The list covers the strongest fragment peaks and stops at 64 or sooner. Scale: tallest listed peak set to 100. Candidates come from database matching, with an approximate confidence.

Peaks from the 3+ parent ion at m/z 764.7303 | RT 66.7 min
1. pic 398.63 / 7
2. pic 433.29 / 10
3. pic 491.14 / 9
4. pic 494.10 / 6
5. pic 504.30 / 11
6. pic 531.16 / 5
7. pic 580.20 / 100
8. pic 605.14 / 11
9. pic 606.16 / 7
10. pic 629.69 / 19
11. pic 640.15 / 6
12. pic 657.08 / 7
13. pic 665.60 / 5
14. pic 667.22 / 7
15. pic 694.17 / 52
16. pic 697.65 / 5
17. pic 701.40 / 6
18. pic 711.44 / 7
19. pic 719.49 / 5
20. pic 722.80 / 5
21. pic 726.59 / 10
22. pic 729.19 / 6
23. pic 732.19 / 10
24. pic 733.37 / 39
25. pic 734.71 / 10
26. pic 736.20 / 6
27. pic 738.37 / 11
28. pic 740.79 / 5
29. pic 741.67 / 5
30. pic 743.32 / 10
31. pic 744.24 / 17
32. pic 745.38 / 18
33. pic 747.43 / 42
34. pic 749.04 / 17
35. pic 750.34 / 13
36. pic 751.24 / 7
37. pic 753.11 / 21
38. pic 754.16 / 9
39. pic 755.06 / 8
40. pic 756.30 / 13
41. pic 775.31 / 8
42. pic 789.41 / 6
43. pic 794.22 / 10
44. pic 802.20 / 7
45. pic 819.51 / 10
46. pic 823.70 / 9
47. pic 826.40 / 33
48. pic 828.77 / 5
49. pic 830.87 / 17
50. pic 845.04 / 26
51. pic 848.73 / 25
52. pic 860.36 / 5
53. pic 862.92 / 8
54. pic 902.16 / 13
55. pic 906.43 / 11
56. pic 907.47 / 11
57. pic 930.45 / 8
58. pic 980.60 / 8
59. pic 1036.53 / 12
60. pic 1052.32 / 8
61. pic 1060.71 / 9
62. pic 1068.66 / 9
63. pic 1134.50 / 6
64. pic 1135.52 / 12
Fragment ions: 491.14 = y(4); 580.20 = b(8)²⁺; 605.14 = y(5); 629.69 = b(9)²⁺; 694.17 = b(10)²⁺; 775.31 = y(6); 823.70 = b(5); 906.43 = y(7); 1134.50 = y(9)
Leading candidate: (tmt)-RPLNIYGDVEMK(ac)NGVC(cam)R, 0.98
Elemental formula: C95[13C]4H163N28[15N]O29S2 | Theoretical neutral mass: 2291.1717 Da | Backbone bonds with an ion: 7 of 16 | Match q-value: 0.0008 | Species: Homo sapiens | Precursor neutral mass: 2291.169 Da | Residues the ladder does not order: R1-I5, Y6-D8, G14-R17

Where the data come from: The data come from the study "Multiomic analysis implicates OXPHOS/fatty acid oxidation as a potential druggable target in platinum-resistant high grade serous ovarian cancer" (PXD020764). Origin (species): Homo sapiens. Digested with trypsin. Mass spectrometer Orbitrap Fusion, fragmentation CID. Fragments were measured at unit resolution, so match them within 0.5 m/z.